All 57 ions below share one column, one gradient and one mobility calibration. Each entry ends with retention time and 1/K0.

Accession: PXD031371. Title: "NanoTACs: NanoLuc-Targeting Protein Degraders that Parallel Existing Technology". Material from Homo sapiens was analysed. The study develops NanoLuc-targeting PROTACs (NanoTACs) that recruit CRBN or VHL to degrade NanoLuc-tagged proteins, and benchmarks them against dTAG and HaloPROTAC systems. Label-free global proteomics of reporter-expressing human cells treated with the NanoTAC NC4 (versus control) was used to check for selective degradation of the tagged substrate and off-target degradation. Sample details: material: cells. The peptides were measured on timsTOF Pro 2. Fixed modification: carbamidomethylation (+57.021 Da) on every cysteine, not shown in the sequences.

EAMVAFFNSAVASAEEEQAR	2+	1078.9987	101.4	1.191
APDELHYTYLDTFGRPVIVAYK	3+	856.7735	92.9	0.989
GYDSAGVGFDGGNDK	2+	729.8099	52.0	0.946
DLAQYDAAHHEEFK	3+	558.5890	49.2	0.830
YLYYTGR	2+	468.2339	49.5	0.825
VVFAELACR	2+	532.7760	68.1	0.841
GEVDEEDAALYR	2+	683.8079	57.0	0.929
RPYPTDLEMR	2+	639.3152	51.3	0.942
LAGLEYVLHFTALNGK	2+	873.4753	102.4	1.130
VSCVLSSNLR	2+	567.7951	52.5	0.872
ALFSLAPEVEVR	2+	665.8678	93.1	0.944
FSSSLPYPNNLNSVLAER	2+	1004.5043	94.3	1.145
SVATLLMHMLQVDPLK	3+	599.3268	113.8	0.846
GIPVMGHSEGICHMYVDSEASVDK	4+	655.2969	75.1	0.885
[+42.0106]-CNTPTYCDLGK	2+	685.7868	62.8	0.924
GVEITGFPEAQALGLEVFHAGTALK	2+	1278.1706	108.8	1.443
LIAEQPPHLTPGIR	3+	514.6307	64.9	0.830
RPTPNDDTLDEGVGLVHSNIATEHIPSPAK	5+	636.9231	80.8	0.898
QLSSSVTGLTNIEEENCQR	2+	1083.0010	74.0	1.188
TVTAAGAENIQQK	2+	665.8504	39.2	0.921
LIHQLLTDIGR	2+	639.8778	75.2	0.956
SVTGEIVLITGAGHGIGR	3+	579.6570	86.1	0.906
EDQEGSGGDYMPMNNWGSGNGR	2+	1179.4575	74.7	1.174
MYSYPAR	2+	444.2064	40.7	0.774
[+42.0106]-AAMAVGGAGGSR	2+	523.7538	51.7	0.881
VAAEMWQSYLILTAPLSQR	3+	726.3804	110.5	0.960
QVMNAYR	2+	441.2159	39.6	0.772
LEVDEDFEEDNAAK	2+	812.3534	65.6	1.004
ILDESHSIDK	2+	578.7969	39.0	0.886
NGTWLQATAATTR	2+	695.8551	61.5	0.959
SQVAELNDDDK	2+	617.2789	38.6	0.917
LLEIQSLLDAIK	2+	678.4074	110.3	1.001
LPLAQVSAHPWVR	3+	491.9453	74.4	0.812
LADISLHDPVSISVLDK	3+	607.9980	92.4	0.798
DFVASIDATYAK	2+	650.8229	81.1	0.943
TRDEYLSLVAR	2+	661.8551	62.6	0.957
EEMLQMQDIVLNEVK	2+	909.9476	98.7	1.089
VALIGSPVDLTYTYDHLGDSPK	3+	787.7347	97.1	1.024
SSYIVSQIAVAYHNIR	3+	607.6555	89.5	0.865
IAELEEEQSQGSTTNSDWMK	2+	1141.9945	72.5	1.199
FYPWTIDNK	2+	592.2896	79.9	0.881
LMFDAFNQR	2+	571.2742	79.6	0.875
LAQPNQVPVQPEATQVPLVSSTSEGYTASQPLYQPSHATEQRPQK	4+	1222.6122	85.9	1.250
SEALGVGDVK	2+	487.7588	46.2	0.816
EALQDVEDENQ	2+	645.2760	54.7	0.912
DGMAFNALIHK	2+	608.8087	72.0	0.909
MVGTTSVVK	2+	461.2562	40.0	0.786
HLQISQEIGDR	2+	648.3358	47.5	0.918
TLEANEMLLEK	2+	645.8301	70.0	0.934
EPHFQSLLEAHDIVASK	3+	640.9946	77.9	0.879
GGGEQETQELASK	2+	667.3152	35.8	0.919
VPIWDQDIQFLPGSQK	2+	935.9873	100.6	1.118
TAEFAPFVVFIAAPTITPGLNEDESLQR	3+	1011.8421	114.8	1.030
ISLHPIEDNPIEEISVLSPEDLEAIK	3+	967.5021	109.1	1.072
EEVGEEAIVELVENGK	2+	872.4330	98.8	1.074
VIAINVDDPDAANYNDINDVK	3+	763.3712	87.4	0.963
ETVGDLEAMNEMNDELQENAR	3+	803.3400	91.4	0.964